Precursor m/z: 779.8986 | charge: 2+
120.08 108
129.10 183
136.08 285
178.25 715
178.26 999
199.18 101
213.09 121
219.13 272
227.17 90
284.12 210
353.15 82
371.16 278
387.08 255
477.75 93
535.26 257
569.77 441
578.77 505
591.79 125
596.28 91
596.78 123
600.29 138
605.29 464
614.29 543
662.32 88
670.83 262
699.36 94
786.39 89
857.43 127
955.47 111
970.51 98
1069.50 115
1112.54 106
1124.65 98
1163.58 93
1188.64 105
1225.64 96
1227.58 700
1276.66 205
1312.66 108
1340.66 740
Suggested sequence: DPASPLRM(+15.99)ANSALIS
Reliability: 99%
Modified residues: oxidation on M8
Theoretical neutral mass: 1557.7821 Da
Share of listed intensity explained: 63%
Bond coverage: 8 of 14
From protein: Transmembrane glycoprotein NMB (GPNMB, Q14956)
Location: 489-503
Measured neutral mass: 1557.783 Da
Explained peaks:
1340.66 b13
1227.58 b12
614.29 b12++
578.77 b11++
605.29 b12-H2O++
569.77 b11-H2O++
371.16 b4
219.13 y2
670.83 b13++
535.26 b10++
284.12 b3
1276.66 b13-CH4SO
213.09 b2
1069.50 b10
955.47 b9
1312.66 a13
1188.64 y11
199.18 int. LI-CO
1124.65 y11-CH4SO
699.36 int. PLRM(+15.99)AN
1163.58 b12-CH4SO
227.17 int. LI
662.32 b13-NH3++
353.15 b4-H2O

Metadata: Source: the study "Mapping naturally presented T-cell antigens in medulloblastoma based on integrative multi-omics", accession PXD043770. The sample is from Homo sapiens. Sample conditions: material: brain tumor tissue; clinical group: medulloblastoma; extract: HLA class II immunoprecipitation (Tü39 and L243). The peptides went into the measurement without being digested by a protease. Spectra were recorded on Orbitrap Fusion Lumos using HCD fragmentation.